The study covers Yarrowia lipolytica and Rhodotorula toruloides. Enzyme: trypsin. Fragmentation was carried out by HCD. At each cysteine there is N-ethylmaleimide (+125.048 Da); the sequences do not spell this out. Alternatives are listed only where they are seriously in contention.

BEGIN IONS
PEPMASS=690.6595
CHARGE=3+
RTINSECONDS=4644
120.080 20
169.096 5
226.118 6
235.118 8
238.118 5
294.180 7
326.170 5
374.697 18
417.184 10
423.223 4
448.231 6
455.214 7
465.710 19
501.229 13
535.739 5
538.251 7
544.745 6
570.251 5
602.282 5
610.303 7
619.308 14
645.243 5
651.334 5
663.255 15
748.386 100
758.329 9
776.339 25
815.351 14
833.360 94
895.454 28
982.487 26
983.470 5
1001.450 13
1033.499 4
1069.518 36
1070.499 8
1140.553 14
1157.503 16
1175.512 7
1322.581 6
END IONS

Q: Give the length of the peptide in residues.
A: Residue count: 18.

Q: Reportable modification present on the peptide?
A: No, nothing to report.

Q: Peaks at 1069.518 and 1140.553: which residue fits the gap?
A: The residue matching the gap of 71.035 is alanine (A), residue mass 71.037.

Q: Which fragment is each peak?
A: {"120.08": "immonium F", "169.10": "internal PA", "226.12": "internal GPA", "235.12": "b2", "294.18": "y2", "326.17": "y5^2", "374.70": "y6^2", "417.18": "b7^2", "423.22": "y3", "448.23": "y7^2", "455.21": "internal PLDE", "465.71": "b8^2", "501.23": "b9^2", "535.74": "b10-H2O^2", "538.25": "y4", "544.75": "b10^2", "602.28": "internal PLDEF", "610.30": "y11-H2O^2", "619.31": "y11^2", "645.24": "b5-H2O", "651.33": "y5", "663.26": "b5", "748.39": "y6", "758.33": "b6-H2O", "776.34": "b6", "815.35": "b7-H2O", "833.36": "b7", "895.45": "y7", "982.49": "y8", "1001.45": "b9", "1069.52": "y9", "1140.55": "y10", "1157.50": "b11-H2O", "1175.51": "b11", "1322.58": "b12"}

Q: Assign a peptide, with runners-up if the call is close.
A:
1. HPCEALGPASSFPLDEFK, probability 99%

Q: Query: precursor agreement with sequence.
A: Computed m/z 690.6594, giving +0.1 ppm error.

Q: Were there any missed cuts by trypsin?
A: Count: 0.

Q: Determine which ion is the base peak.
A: The signal at m/z 748.386 corresponds to y6, namely the last 6 residues (PLDEFK), charge 1+.

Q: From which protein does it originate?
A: BY PROTMAP: gi|472582181|gb|EMS19877.1| elongation factor 1-gamma [Rhodosporidium toruloides NP11] gi|647399716|emb|CDR44662.1| RHTO0S09e07470g1_1 [Rhodosporidium toruloides] (FGENESH: predicted gene_11.39, A0A0K3CLU9, Rhodotorula toruloides), residues 257 to 274.